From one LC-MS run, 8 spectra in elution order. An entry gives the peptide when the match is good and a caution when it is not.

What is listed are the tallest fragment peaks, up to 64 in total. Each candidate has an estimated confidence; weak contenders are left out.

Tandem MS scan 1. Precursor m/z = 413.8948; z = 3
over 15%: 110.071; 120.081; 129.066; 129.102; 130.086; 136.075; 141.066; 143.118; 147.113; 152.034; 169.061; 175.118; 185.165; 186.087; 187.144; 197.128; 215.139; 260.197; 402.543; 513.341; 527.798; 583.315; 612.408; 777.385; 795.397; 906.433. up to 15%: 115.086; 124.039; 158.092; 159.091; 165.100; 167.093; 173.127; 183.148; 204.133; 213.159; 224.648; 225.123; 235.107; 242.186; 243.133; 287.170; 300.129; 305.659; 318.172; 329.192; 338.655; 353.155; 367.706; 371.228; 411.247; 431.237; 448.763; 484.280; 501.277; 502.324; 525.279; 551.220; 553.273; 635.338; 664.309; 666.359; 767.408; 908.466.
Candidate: GQSAH[+57.0215]SLLEIK
Probability: 70%
Could also be: other (confidence 30%)
Identified fragments:
m/z 147.113: y1
m/z 260.197: y2
m/z 502.324: y4
m/z 448.763: y7 2+
m/z 484.280: y8 2+
m/z 527.798: y9 2+
m/z 186.087: b2
m/z 129.102: y1-H2O
m/z 130.086: y1-NH3
m/z 242.186: y2-H2O
m/z 371.228: y3-H2O
m/z 583.315: y10-NH3 2+
m/z 169.061: b2-NH3
m/z 158.092: a2
m/z 353.155: int. SAH[+57.0215]
m/z 110.071: H immonium

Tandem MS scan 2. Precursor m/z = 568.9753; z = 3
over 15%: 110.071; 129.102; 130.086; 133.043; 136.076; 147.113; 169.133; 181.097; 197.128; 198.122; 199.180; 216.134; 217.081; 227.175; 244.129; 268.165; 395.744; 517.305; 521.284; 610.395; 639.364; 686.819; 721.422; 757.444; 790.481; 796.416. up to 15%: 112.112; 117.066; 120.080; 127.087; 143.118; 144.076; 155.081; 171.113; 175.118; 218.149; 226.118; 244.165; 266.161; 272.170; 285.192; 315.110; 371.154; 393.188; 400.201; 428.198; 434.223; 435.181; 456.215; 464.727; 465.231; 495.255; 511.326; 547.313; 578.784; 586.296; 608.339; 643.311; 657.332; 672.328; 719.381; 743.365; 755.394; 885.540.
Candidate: [+26.0157]-IGAC[+57.0215]PSAHKPLLGTEK
Probability: 55%
Could also be: other (confidence 45%)
Identified fragments:
m/z 147.113: y1
m/z 434.223: y4
m/z 547.313: y5
m/z 757.444: y7
m/z 885.540: y8
m/z 639.364: y12 2+
m/z 719.381: y13 2+
m/z 197.128: b2
m/z 268.165: b3
m/z 428.198: b4
m/z 129.102: y1-H2O
m/z 130.086: y1-NH3
m/z 112.112: a1
m/z 169.133: a2
m/z 400.201: a4
m/z 393.188: int. PSAH
m/z 521.284: int. PSAHK
m/z 110.071: H immonium
m/z 133.043: C(cam) immonium

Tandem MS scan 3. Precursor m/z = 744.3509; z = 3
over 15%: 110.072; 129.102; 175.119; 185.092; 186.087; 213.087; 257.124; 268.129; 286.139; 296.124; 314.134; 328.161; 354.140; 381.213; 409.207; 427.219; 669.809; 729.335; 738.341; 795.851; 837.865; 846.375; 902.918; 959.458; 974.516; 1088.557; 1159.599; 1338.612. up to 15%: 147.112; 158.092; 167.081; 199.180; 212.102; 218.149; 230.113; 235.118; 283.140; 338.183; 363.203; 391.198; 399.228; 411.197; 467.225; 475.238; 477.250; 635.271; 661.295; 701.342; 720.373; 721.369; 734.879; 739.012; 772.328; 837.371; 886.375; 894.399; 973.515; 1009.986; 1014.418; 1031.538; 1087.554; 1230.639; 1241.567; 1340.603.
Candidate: [+26.0157]-EGTLITDHPNIQNHC[+57.0215]HYR
Probability: 90%
Bond coverage: 14 of 17
Taxon: Homo sapiens
Identified fragments:
m/z 175.119: y1
m/z 338.183: y2
m/z 475.238: y3
m/z 635.271: y4
m/z 772.328: y5
m/z 886.375: y6
m/z 1241.567: y9
m/z 1338.612: y10
m/z 669.809: y10 2+
m/z 738.341: y11 2+
m/z 795.851: y12 2+
m/z 846.375: y13 2+
m/z 902.918: y14 2+
m/z 959.458: y15 2+
m/z 1009.986: y16 2+
m/z 213.087: b2
m/z 314.134: b3
m/z 427.219: b4
m/z 158.092: y1-NH3
m/z 661.295: y10-NH3 2+
m/z 837.371: y13-H2O 2+
m/z 837.865: y13-NH3 2+
m/z 894.399: y14-NH3 2+
m/z 296.124: b3-H2O
m/z 409.207: b4-H2O
m/z 185.092: a2
m/z 286.139: a3
m/z 212.102: int. PN
m/z 235.118: int. HP
m/z 354.140: int. TDH
m/z 467.225: int. ITDH
m/z 110.072: H immonium

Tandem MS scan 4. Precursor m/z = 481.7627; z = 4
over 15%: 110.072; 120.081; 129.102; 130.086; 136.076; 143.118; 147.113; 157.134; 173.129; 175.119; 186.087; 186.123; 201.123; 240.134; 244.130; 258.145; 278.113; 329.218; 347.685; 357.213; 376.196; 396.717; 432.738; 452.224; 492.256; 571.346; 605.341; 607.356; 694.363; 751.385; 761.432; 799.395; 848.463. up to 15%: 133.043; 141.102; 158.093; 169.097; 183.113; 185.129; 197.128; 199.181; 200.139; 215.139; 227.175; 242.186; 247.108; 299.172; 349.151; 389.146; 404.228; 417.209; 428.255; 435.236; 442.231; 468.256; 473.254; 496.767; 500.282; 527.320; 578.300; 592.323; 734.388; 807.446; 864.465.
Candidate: [+57.0215]-LKEVLEYNAIGGKYNR
Probability: 50%
Could also be: LKEVLEYNAIGGK[+57.0215]YNR (confidence 10%); LKE[+57.0215]VLEYNAIGGKYNR (confidence 10%); other (confidence 30%)
Identified fragments (best match):
m/z 175.119: y1
m/z 452.224: y3
m/z 694.363: y6
m/z 347.685: y6 2+
m/z 807.446: y7
m/z 404.228: y7 2+
m/z 496.767: y9 2+
m/z 578.300: y10 2+
m/z 428.255: b3
m/z 527.320: b4
m/z 158.093: y1-NH3
m/z 141.102: b2-H2O 2+
m/z 143.118: a1
m/z 299.172: int. NAI
m/z 349.151: int. YNA
m/z 357.213: int. KEV
m/z 136.076: Y immonium

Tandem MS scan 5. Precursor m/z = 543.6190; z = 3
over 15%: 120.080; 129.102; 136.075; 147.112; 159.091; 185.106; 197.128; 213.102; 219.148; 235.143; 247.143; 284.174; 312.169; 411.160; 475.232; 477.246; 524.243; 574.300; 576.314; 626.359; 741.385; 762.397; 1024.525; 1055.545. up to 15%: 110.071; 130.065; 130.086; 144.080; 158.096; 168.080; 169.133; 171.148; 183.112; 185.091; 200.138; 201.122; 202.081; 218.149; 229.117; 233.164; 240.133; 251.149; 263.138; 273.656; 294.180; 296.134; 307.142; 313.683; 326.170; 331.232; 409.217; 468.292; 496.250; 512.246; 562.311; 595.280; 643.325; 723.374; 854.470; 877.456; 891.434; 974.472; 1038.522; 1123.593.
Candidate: [+26.0157]-VWYVSNIDGTHIAK
Probability: 90%
Bond coverage: 10 of 13
Taxon: Homo sapiens
Identified fragments:
m/z 147.112: y1
m/z 218.149: y2
m/z 331.232: y3
m/z 468.292: y4
m/z 626.359: y6
m/z 313.683: y6 2+
m/z 741.385: y7
m/z 854.470: y8
m/z 1055.545: y10
m/z 312.169: b2
m/z 475.232: b3
m/z 574.300: b4
m/z 129.102: y1-H2O
m/z 130.086: y1-NH3
m/z 200.138: y2-H2O
m/z 201.122: y2-NH3
m/z 723.374: y7-H2O
m/z 1038.522: y10-NH3
m/z 643.325: b5-H2O
m/z 284.174: a2
m/z 202.081: int. SN
m/z 229.117: int. ID
m/z 235.143: int. YV-CO
m/z 251.149: int. HI
m/z 263.138: int. YV
m/z 296.134: int. GTH
m/z 409.217: int. GTHI
m/z 411.160: int. DGTH
m/z 110.071: H immonium
m/z 136.075: Y immonium
m/z 159.091: W immonium

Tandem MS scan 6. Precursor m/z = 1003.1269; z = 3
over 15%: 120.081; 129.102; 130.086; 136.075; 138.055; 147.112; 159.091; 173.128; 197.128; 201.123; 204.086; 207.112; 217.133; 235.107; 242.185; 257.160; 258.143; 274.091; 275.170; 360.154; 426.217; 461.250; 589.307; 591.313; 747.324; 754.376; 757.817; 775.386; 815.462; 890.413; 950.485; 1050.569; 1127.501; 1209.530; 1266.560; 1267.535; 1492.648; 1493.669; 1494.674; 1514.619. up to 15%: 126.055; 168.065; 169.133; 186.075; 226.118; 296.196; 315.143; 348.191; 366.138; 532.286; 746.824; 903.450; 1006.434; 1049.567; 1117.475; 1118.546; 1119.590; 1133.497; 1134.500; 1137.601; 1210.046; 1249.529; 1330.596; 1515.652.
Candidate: SFIKDYPVVSIEDPFDQDDWGAWQK, carrying a sodium ion in place of a proton (+21.982 Da) at an undetermined site
Probability: 90%
Taxon: Homo sapiens
Identified fragments:
m/z 147.112: y1
m/z 275.170: y2
m/z 461.250: y3
m/z 532.286: y4
m/z 589.307: y5
m/z 775.386: y6
m/z 890.413: y7
m/z 1133.497: y9
m/z 1492.648: y12
m/z 746.824: y12 2+
m/z 1127.501: y19 2+
m/z 1330.596: y22 2+
m/z 235.107: b2
m/z 348.191: b3
m/z 591.313: b5
m/z 754.376: b6
m/z 426.217: b7 2+
m/z 1049.567: b9
m/z 1210.046: b20 2+
m/z 129.102: y1-H2O
m/z 130.086: y1-NH3
m/z 257.160: y2-H2O
m/z 258.143: y2-NH3
m/z 207.112: a2
m/z 169.133: int. PV-CO
m/z 173.128: int. SI-CO
m/z 197.128: int. PV
m/z 201.123: int. SI
m/z 242.185: int. IK
m/z 296.196: int. PVV
m/z 315.143: int. WQ
m/z 360.154: int. DPF
m/z 120.081: F immonium
m/z 136.075: Y immonium
m/z 159.091: W immonium
m/z 1050.569: b9 isotope
m/z 1134.500: y9 isotope

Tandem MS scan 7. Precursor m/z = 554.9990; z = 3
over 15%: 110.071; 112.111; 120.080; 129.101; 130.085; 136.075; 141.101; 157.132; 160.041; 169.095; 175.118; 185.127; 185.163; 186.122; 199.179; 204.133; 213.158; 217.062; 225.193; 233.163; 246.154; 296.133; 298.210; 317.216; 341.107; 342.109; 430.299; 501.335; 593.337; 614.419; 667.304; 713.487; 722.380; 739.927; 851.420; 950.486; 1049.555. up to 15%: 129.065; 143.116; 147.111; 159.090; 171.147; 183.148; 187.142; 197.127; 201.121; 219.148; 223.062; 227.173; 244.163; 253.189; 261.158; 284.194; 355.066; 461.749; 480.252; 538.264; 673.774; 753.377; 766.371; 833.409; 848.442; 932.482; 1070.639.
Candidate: not identified

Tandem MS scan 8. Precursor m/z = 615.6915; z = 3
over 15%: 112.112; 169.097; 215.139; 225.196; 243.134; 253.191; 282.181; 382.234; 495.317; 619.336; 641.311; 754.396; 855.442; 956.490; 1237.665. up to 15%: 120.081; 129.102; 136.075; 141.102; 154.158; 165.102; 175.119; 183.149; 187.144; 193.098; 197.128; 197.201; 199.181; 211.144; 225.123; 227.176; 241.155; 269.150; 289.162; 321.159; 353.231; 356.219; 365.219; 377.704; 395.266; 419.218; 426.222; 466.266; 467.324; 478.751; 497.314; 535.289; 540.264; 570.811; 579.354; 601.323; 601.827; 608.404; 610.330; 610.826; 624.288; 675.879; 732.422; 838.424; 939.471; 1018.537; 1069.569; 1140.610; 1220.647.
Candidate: [+26.0157]-ILELLPALTTLTNHNR
Probability: 90%
Bond coverage: 14 of 15
Taxon: Homo sapiens
Identified fragments:
m/z 175.119: y1
m/z 289.162: y2
m/z 426.222: y3
m/z 540.264: y4
m/z 641.311: y5
m/z 321.159: y5 2+
m/z 754.396: y6
m/z 377.704: y6 2+
m/z 855.442: y7
m/z 956.490: y8
m/z 478.751: y8 2+
m/z 1069.569: y9
m/z 535.289: y9 2+
m/z 1140.610: y10
m/z 570.811: y10 2+
m/z 1237.665: y11
m/z 619.336: y11 2+
m/z 675.879: y12 2+
m/z 732.422: y13 2+
m/z 253.191: b2
m/z 382.234: b3
m/z 495.317: b4
m/z 608.404: b5
m/z 624.288: y5-NH3
m/z 838.424: y7-NH3
m/z 419.218: y7-H2O 2+
m/z 939.471: y8-NH3
m/z 1220.647: y11-NH3
m/z 610.330: y11-H2O 2+
m/z 610.826: y11-NH3 2+
m/z 112.112: a1
m/z 225.196: a2
m/z 467.324: a4
m/z 141.102: int. PA-CO
m/z 169.097: int. PA
m/z 183.149: int. LP-CO
m/z 187.144: int. LT-CO
m/z 197.128: int. LT-H2O
m/z 199.181: int. LL-CO
m/z 211.144: int. LP
m/z 215.139: int. LT
m/z 225.123: int. LE-H2O
m/z 227.176: int. LL
m/z 243.134: int. LE
m/z 282.181: int. LPA
m/z 356.219: int. LEL
m/z 395.266: int. LLPA

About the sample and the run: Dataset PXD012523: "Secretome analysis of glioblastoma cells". The sample analysed here came from Homo sapiens. Recorded for this sample: strain: LN308 glioblastoma cell line; material: conditioned medium (secretome); medium: serum-free DMEM; extract: ethanol-precipitated proteins, tryptic digest. Digestion: trypsin. MS/MS on Q Exactive, fragmentation by HCD.